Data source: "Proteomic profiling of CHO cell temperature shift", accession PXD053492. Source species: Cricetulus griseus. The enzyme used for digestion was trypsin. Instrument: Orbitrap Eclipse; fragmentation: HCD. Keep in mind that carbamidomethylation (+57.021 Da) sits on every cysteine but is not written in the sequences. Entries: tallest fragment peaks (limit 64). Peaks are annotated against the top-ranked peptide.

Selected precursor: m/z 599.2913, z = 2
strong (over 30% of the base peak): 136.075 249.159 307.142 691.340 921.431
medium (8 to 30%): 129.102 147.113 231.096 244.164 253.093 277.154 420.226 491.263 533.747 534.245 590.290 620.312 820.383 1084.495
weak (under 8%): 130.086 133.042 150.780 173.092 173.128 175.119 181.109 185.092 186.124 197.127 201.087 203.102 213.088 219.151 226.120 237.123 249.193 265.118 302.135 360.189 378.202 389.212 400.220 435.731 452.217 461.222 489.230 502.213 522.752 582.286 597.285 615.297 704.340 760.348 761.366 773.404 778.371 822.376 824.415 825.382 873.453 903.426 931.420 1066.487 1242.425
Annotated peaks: y_1-H2O (129.102); y_1-NH3 (130.086); immonium C(cam) (133.042); immonium Y (136.075); y_1 (147.113); internal-EA-CO (173.092); internal-EA (201.087); internal-TE-CO (203.102); internal-TE-H2O (213.088); internal-TE (231.096); internal-YT-CO (237.123); a_2 (249.159); internal-YT (265.118); b_2 (277.154); internal-TEA (302.135); y_2 (307.142); b_3-H2O (360.189); b_3 (378.202); y_3 (420.226); y_8-H2O 2+ (452.217); y_8 2+ (461.222); b_4-H2O (489.230); y_4 (491.263); y_9-H2O 2+ (533.747); y_9-H2O 2+ 13C (534.245); precursor-H2O 2+ (590.290); y_6 (691.340); b_7-H2O (760.348); y_7 (820.383); y_8-H2O (903.426); y_8 (921.431); y_9-H2O (1066.487); y_9 (1084.495)
Proposed peptide: LYTEAEALCK (prob. 0.99)
Chemical formula: C52H84N12O18S | Monoisotopic mass: 1196.5747 Da | Error: -5.6 ppm | Share of listed intensity explained: 82% | Backbone bonds with an ion: 8 of 9 | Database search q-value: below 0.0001 | Source protein: BRO1 domain-containing protein BROX (Brox, A0A8C2QPJ1) | Protein positions: 280-289 | Organism: Cricetulus griseus | Neutral mass: 1196.568 Da